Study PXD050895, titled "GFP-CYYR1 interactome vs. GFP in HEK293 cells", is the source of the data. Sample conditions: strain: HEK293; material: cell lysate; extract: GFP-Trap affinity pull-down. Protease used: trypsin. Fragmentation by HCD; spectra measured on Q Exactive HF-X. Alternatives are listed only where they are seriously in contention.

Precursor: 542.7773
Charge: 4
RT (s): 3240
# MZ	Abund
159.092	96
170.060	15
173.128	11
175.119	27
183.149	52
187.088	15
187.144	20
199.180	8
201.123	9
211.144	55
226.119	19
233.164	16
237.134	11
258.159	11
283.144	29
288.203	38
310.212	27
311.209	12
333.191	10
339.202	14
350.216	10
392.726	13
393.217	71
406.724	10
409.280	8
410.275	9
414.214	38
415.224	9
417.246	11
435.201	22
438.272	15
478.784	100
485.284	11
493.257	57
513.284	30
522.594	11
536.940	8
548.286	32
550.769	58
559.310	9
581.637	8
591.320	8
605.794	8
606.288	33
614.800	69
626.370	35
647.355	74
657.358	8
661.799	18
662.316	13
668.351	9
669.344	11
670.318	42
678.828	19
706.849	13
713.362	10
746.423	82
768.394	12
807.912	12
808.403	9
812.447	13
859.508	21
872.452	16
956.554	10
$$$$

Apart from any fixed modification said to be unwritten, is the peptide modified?
None to report.

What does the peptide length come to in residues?
It has 17 residues.

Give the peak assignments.
175.12	y1 +R
288.20	y2 +L
417.25	y3 +E
393.22	y6²⁺ +PRD
493.26	y8²⁺ +AE
550.77	y9²⁺ +D
614.80	y10²⁺ +Q
678.83	y11²⁺ +Q
414.21	b3 +YLH
513.28	b4 +V
626.37	b5 +L
812.45	b6 +W
406.72	b6²⁺
768.39	y6-NH3
605.79	y10-H2O²⁺
606.29	y10-NH3²⁺
670.32	y11-NH3²⁺
485.28	a4
237.13	int. HV
350.22	int. LHV
159.09	W immonium

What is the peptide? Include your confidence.
YLHVLWQQDAEPRDELR - near certain
Probable second peptide in the scan: GAPLVVICQGK (2+, m/z 542.81): b3 226.12, b4 339.20, y4 435.20, b5 438.27, y5 548.29, y6 647.36, y7 746.42, y8 859.51, y9 956.55